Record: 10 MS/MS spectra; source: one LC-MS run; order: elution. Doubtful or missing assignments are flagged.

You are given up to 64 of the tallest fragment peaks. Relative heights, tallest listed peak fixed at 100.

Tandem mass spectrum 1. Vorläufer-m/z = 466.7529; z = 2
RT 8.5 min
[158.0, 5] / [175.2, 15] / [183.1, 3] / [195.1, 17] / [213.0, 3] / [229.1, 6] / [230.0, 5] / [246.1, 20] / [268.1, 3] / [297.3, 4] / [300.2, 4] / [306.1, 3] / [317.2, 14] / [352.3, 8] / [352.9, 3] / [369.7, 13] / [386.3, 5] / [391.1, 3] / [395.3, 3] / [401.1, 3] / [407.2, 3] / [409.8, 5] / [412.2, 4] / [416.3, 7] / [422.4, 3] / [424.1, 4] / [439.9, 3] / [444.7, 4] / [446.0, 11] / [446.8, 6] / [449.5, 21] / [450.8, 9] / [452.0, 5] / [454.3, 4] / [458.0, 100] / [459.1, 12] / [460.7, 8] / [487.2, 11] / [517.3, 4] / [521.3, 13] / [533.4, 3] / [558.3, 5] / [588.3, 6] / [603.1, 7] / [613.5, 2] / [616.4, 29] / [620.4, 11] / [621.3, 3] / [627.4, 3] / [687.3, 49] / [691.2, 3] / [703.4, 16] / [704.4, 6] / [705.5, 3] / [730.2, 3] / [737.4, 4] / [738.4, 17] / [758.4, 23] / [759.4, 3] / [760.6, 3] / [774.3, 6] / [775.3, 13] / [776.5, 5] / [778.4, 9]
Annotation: 458.0 (parent-H2O 2+) | 687.3 (b5) | 616.4 (b4) | 758.4 (b6) | 246.1 (y2) | 175.2 (y1) | 317.2 (y3) | 487.2 (b3) | 416.3 (b2) | 588.3 (a4) | 229.1 (y2-NH3) | 158.0 (y1-NH3) | 517.3 (y5) | 300.2 (y3-NH3) | 759.4 (b6 M+1)
Sequences that fit: {"(+229.16)-GEAEAAR": 0.70, "other": 0.30}

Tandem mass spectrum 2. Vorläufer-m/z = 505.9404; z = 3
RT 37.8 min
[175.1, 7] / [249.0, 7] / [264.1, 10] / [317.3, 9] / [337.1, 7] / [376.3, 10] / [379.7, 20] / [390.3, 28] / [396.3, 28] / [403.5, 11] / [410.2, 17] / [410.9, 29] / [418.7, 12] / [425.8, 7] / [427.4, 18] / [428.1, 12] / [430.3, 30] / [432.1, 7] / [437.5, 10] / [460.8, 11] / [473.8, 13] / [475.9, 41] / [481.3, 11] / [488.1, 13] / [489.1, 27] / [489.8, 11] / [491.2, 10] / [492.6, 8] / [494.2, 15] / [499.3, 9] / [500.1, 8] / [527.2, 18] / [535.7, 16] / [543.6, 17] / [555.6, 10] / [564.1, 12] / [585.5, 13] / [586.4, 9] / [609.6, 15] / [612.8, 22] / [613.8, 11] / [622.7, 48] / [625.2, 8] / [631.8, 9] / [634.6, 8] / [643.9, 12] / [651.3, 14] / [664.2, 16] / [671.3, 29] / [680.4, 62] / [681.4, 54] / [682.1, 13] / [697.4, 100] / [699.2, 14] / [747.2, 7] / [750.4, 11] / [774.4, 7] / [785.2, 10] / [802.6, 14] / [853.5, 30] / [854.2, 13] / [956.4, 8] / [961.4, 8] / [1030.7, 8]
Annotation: 697.4 (y7) | 680.4 (y7-NH3) | 622.7 (b9 2+) | 430.3 (y4) | 853.5 (y8) | 671.3 (b10 2+) | 390.3 (b1) | 427.4 (y8 2+) | 410.2 (b4 2+) | 585.5 (b8-H2O 2+) | 564.1 (y10 2+) | 956.4 (b6-NH3) | 175.1 (y1)
Sequences that fit: {"(+229.16)-C(+57.02)LC(+57.02)RPGLTGPR": 0.80, "other": 0.20}

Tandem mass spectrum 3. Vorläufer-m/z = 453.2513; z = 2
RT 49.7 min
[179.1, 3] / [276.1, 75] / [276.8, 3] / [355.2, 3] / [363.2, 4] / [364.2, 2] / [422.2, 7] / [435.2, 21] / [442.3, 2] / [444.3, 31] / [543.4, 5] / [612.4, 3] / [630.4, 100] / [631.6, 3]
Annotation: no assignments
Sequences that fit: none found

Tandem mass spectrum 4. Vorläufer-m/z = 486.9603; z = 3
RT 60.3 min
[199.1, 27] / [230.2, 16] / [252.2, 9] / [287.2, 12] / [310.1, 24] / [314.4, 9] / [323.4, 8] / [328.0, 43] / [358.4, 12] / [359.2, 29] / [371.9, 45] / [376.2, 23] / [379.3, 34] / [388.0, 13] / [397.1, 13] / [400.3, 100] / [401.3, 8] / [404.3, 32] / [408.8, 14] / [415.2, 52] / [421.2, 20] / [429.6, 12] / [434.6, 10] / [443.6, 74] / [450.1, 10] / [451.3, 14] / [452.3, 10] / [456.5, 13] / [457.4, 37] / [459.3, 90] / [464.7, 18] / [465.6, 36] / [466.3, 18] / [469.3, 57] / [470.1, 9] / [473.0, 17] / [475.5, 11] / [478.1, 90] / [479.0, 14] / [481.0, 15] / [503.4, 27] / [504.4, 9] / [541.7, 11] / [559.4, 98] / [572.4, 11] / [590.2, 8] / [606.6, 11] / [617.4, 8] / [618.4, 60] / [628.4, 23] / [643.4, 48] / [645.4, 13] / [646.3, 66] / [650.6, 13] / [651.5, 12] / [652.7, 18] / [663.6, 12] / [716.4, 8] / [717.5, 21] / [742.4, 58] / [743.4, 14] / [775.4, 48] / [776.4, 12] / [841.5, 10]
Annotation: no assignments
Sequences that fit: unidentified

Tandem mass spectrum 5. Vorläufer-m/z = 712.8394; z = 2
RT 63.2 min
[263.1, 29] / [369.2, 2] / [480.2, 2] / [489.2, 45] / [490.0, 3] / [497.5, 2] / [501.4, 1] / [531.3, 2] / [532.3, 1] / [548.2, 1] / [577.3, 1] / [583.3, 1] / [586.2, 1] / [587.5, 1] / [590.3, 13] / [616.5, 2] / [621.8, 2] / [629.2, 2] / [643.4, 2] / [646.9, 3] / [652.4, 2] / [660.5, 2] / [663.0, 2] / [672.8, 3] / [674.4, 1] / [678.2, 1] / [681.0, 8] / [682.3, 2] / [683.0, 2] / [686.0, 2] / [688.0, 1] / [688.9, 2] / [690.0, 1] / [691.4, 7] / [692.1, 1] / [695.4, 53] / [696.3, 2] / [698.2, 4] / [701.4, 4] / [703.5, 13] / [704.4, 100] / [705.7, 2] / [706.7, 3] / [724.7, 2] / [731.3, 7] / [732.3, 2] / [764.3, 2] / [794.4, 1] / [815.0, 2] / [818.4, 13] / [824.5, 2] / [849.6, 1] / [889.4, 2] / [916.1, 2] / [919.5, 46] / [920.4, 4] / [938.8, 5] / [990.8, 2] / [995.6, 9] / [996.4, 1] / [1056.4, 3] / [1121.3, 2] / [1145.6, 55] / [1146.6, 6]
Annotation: no assignments
Sequences that fit: no peptide assigned

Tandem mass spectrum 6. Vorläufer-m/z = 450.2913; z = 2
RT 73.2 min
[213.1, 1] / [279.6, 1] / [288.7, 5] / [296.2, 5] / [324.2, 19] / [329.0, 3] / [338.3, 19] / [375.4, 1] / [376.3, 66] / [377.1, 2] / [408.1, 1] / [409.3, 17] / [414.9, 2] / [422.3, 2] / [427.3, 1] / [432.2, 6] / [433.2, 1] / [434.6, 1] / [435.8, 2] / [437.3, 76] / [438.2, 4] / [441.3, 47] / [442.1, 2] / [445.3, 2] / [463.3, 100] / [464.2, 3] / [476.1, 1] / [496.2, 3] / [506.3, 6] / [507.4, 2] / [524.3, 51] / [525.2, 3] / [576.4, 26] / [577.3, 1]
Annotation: no assignments
Sequences that fit: not identified

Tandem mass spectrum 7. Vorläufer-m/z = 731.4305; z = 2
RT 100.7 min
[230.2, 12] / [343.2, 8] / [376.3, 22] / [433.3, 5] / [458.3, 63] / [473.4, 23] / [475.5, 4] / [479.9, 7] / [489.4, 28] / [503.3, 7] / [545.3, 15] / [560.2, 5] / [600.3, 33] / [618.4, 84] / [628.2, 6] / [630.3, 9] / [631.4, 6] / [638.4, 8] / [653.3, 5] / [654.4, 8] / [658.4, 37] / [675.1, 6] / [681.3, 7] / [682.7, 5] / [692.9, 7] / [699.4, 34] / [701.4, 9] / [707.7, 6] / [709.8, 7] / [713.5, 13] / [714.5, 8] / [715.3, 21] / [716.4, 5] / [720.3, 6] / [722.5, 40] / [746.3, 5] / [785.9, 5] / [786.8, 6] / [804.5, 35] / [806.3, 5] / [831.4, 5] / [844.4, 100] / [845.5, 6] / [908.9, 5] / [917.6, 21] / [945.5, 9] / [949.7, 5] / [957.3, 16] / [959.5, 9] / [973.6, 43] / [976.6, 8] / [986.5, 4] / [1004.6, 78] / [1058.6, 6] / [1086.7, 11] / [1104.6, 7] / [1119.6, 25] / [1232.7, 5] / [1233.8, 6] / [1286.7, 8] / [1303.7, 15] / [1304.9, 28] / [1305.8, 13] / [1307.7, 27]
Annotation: no assignments
Sequences that fit: unidentified

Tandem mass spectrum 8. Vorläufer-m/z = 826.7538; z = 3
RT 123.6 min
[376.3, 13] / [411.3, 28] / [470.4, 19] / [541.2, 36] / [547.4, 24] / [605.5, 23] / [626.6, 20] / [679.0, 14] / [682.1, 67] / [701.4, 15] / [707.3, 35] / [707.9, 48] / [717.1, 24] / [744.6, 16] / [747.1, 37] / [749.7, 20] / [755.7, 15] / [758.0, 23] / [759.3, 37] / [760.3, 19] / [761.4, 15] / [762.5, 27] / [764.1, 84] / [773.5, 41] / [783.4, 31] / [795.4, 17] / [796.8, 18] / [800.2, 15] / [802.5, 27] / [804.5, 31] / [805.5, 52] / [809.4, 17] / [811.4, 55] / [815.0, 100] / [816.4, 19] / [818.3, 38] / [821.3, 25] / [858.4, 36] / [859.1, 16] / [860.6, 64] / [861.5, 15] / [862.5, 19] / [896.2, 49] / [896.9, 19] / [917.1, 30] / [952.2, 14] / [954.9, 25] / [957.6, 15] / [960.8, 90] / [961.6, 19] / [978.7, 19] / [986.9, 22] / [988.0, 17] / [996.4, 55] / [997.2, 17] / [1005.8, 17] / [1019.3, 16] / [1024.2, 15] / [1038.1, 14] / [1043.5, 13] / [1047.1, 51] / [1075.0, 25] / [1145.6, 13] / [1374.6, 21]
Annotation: no assignments
Sequences that fit: not identified

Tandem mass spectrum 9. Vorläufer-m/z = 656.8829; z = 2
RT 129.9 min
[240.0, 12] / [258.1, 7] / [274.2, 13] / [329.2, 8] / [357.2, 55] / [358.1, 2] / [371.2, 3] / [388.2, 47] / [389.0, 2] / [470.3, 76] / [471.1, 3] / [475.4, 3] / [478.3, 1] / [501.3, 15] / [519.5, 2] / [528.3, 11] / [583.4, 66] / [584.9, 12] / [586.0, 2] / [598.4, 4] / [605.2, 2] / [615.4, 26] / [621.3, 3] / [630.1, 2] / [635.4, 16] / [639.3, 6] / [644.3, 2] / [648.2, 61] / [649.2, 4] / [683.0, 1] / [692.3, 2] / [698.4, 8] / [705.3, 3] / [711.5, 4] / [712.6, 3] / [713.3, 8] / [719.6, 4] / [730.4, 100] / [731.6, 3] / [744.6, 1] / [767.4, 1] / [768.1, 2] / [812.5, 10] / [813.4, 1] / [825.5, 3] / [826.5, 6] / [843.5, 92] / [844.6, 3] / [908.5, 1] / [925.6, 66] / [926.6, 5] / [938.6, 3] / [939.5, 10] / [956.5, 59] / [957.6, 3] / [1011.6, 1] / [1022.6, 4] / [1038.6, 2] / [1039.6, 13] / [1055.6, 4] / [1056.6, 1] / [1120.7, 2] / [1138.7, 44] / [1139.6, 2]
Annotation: no assignments
Sequences that fit: no confident match

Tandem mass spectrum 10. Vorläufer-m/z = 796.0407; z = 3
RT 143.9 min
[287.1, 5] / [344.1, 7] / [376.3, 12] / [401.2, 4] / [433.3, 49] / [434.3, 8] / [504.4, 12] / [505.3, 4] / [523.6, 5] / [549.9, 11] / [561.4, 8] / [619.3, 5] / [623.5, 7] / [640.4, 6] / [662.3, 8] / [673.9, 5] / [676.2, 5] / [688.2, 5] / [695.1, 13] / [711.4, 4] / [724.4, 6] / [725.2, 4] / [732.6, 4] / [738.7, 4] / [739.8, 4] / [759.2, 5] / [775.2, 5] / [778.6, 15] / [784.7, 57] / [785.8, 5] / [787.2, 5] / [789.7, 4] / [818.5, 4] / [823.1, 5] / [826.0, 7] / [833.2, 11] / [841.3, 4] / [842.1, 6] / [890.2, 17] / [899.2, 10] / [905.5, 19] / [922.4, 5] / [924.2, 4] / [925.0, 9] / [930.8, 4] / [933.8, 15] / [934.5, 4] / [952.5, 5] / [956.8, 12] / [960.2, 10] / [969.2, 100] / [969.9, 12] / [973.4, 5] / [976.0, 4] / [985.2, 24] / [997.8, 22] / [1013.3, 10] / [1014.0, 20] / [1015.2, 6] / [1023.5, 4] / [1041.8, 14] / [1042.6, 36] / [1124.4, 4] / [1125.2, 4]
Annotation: no assignments
Sequences that fit: unidentified

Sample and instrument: Sample from Homo sapiens. The sample: fraction: 2. Peptides were produced with trypsin as the protease. The instrument in this experiment was Orbitrap Fusion Lumos; ions were fragmented by CID. Fragment masses are of low resolution, good to about 0.5 m/z.